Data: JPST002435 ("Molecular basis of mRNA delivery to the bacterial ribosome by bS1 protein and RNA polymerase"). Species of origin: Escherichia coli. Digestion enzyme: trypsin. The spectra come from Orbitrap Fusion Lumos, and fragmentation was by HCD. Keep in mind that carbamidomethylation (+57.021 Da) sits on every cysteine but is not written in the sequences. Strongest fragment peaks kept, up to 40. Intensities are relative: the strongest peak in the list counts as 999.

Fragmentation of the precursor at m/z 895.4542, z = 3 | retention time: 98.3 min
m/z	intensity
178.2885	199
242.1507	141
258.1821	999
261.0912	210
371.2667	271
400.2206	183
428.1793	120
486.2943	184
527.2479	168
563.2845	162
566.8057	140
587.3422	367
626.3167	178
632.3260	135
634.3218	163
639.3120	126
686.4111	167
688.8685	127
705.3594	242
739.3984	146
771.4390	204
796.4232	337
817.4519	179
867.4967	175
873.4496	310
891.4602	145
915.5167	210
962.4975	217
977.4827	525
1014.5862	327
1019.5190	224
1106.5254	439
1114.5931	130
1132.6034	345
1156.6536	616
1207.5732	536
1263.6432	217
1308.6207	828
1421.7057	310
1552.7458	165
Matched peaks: no ion series assigned
Potential peptides: no confident match
Neutral mass: 2683.341 Da